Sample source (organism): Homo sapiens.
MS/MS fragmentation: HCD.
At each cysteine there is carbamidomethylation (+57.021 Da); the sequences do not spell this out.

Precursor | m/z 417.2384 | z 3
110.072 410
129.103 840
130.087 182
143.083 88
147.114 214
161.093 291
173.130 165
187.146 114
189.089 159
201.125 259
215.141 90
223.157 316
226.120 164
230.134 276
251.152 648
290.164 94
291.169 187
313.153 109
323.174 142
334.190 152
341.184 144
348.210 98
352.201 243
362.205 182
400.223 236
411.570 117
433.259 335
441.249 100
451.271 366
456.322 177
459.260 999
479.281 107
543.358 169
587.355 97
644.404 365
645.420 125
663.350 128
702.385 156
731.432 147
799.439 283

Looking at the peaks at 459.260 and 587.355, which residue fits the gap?
The two peaks differ by 128.095; this matches lysine (K), residue mass 128.095.

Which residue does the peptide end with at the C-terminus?
K = lysine.

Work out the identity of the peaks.
  147.114 y1
  291.169 y3
  362.205 y4
  459.260 y5
  230.134 y5 2+
  587.355 y6
  702.385 y7
  799.439 y8
  400.223 y8 2+
  251.152 b2
  352.201 b3
  451.271 b4
  663.350 b6
  129.103 y1-H2O
  130.087 y1-NH3
  441.249 y5-H2O
  334.190 b3-H2O
  433.259 b4-H2O
  323.174 b6-H2O 2+
  223.157 a2
  173.130 int. TV-CO
  187.146 int. LT-CO
  201.125 int. TV
  215.141 int. LT
  226.120 int. PAG
  313.153 int. PAGS
  341.184 int. PDK
  110.072 imm(H)

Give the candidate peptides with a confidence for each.
HLTVPDKPAGSK
Certainty: very strong, 99%

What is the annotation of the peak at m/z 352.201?
The annotation at m/z 352.201 is b3, which stands for the first 3 residues (HLT), charge 1+.

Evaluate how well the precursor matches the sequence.
The m/z should be 417.2348 in theory, so the error is +8.6 ppm.

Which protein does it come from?
Interactor protein for cytohesin exchange factors 1 (IPCEF1, Q8WWN9), residues 287 to 298 (not unique: other genes encoding it, 1).